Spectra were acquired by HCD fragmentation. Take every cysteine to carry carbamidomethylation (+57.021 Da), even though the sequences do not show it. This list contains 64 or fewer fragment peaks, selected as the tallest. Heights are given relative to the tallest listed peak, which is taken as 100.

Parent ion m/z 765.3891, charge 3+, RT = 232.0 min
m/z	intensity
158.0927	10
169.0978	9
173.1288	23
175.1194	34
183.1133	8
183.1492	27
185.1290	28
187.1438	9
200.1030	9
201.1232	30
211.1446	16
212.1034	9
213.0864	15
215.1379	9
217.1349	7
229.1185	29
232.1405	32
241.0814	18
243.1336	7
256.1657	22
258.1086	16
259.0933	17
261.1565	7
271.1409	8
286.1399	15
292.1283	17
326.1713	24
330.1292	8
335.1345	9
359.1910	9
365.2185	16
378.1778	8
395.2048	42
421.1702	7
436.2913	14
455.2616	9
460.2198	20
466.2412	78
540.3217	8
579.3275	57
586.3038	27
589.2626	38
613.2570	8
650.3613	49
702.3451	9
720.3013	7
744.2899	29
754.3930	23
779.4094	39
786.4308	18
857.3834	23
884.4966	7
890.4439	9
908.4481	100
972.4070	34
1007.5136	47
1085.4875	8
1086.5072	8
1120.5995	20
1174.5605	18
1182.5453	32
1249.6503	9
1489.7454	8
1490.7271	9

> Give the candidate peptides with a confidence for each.
LAAAQMPAYQELVEEAIAYGR
Match confidence: confident

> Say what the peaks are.
908.4481 -> y8, 466.2412 -> y4, 579.3275 -> y5, 650.3613 -> y6, 1007.5136 -> y9, 395.2048 -> y3, 779.4094 -> y7, 589.2626 -> internal-PAYQE, 175.1194 -> y1, 232.1405 -> y2, 201.1232 -> internal-VE-28, 229.1185 -> internal-VE, 185.1290 -> b2, 586.3038 -> b6, 754.3930 -> b8, 256.1657 -> b3, 1120.5995 -> y10, 460.2198 -> internal-PAYQ, 241.0814 -> internal-EE-18, 1174.5605 -> b11, 259.0933 -> internal-EE, 292.1283 -> internal-YQ, 258.1086 -> internal-QE, 158.0927 -> y1-17, 215.1379 -> internal-EL-28, 200.1030 -> internal-AQ, 702.3451 -> internal-PAYQEL, 890.4439 -> y8-18, 1249.6503 -> y11, 169.0978 -> internal-PA, 455.2616 -> b5, 330.1292 -> internal-EEA, 378.1778 -> y3-17, 271.1409 -> internal-AAQ, 243.1336 -> internal-EL, 421.1702 -> internal-YQE

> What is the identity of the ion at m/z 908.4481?
The m/z 908.4481 peak is y8, meaning the last 8 residues (EEAIAYGR), charge 1+.

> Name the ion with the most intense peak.
Peak m/z 908.4481 -> y8: the last 8 residues (EEAIAYGR), charge 1+.

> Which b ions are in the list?
b2, b3, b5, b6, b8 and b11.

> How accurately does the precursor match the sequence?
The calculated m/z comes out at 765.3877, for an error of +1.8 ppm.